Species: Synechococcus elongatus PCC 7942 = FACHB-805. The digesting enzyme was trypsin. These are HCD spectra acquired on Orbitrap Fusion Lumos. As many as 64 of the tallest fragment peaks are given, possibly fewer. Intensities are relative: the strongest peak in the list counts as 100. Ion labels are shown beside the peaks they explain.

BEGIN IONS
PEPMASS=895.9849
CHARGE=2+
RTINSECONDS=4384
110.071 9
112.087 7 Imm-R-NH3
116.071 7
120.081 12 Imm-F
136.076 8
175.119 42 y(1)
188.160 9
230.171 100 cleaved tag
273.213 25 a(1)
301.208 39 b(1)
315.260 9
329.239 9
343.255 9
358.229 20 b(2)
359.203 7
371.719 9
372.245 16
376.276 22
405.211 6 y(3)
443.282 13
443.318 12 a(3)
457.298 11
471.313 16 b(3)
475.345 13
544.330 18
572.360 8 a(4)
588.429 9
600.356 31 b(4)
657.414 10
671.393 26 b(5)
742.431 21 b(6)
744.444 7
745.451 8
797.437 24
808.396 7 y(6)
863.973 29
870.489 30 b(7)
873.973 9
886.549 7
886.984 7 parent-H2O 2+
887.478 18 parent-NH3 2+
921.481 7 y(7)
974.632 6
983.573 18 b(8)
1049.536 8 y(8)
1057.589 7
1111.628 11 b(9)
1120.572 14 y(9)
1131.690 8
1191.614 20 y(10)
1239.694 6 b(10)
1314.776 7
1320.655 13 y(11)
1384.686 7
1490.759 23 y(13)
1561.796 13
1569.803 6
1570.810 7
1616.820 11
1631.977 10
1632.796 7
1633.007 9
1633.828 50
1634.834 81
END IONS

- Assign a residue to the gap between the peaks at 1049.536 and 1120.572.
  The peaks are 71.036 apart, matching alanine (A) with residue mass 71.037.

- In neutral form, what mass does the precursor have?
  It comes to 1789.955 Da, via (m/z − 1.00728) × 2.

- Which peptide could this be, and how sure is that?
  [TMT6plex]-AGLEAAQLQQFTER
ID confidence: near certain

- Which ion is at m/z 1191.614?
  It is y(10) at m/z 1191.614: the last 10 residues (AAQLQQFTER), charge 1+.

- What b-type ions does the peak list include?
  b1, b2, b3, b4, b5, b6, b7, b8, b9 and b10.

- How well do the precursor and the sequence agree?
  The deviation from the calculated m/z of 895.9836 is +1.5 ppm.

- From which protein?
  Chaperone protein ClpB 1 (clpB1, P53533), residues 55 to 68; number of other genes with the same peptide: 1.